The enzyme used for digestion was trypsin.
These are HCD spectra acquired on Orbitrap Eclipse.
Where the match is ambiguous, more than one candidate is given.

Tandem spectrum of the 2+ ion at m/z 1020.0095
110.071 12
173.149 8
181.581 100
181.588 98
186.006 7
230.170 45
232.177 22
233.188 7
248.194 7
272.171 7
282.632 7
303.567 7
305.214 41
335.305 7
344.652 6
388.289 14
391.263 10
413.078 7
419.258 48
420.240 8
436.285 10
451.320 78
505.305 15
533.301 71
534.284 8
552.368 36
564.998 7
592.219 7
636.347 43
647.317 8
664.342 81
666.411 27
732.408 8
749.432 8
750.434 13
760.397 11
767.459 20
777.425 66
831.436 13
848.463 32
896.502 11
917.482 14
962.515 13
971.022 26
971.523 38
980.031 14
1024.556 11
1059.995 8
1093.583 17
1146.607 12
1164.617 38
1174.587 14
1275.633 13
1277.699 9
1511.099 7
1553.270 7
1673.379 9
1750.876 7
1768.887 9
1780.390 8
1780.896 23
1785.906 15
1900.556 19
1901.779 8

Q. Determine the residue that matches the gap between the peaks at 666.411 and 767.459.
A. For a gap of 101.048, the match is threonine (T), with residue mass 101.048.

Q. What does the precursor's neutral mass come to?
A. Using (m/z − 1.00728) × 2, the mass is 2038.004 Da.

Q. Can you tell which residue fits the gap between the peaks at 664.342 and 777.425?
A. The interval measures 113.083 and matches leucine or isoleucine (L/I), residue mass 113.084.

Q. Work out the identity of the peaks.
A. 451.32 (y(1)), 552.37 (y(2)), 666.41 (y(3)), 767.46 (y(4)), 896.50 (y(5)), 1024.56 (y(6)), 419.26 (b(1)), 533.30 (b(2)), 664.34 (b(3)), 777.43 (b(4)), 848.46 (b(5)), 750.43 (y(4)-NH3), 1093.58 (y(7)-H3PO4), 1164.62 (y(8)-H3PO4), 1277.70 (y(9)-H3PO4), 647.32 (b(3)-NH3), 760.40 (b(4)-NH3), 831.44 (b(5)-NH3), 917.48 (b(6)-H3PO4), 1174.59 (b(8)-H3PO4), 1275.63 (b(9)-H3PO4), 391.26 (a(1)), 505.31 (a(2)), 636.35 (a(3)), 749.43 (a(4)), 971.02 (parent-H3PO4(2+)), 305.21 (tag ion), 971.52 (parent-H3PO4(2+) M+1)

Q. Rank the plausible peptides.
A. [TMTpro]-NNMLAS[Phospho]QETNTK[TMTpro] (0.99)

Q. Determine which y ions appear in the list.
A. y1, y2, y3, y4, y5 and y6.

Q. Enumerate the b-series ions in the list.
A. b1, b2, b3, b4 and b5.

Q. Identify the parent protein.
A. Ubiquitin specific protease, putative (PF3D7_0904600, Q8I3A3), residues 121 to 132.

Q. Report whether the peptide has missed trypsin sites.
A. Missed cleavages: none.